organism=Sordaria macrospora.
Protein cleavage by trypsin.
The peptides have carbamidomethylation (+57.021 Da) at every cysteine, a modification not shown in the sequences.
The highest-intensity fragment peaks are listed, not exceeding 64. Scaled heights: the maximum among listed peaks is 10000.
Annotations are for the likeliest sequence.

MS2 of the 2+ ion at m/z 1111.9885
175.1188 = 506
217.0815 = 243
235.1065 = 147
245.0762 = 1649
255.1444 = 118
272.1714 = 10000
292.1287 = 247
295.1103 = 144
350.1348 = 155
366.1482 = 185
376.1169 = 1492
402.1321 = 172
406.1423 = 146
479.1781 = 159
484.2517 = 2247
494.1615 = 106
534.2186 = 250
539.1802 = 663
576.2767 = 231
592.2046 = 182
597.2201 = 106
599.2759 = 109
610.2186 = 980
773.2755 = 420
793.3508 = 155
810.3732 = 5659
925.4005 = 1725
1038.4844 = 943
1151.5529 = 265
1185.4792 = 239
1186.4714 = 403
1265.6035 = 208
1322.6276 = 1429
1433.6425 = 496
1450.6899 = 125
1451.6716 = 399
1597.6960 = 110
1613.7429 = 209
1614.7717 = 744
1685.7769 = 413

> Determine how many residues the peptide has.
A total of 19 residues.

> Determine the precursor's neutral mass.
M = (m/z − 1.00728) × 2 = 2221.962 Da.

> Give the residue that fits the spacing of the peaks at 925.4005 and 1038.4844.
Gap: 113.0839 | Match: leucine or isoleucine (L/I) | Residue mass: 113.0841

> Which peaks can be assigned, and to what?
175.1188  y1
217.0815  a2
235.1065  YA internal
245.0762  b2
255.1444  y2-NH3
272.1714  y2
292.1287  YQ internal
295.1103  MY internal
366.1482  MYA internal
376.1169  b3
484.2517  y4
539.1802  b4
592.2046  b5-H2O
599.2759  y5
610.2186  b5
773.2755  b6
793.3508  y7-NH3
810.3732  y7
925.4005  y8
1038.4844  y9
1151.5529  y10
1185.4792  b10
1265.6035  y11
1322.6276  y12
1450.6899  y13
1613.7429  y14

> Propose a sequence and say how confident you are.
DEMYAYQGNLLDPNDPDPR
Conf.: very strong

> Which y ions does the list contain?
y1, y2, y4, y5, y7, y8, y9, y10, y11, y12, y13 and y14.

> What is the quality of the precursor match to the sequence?
Against the calculated m/z of 1111.9866, the error is +1.7 ppm.

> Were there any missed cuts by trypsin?
There are none.

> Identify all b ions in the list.
b2, b3, b4, b5, b6 and b10.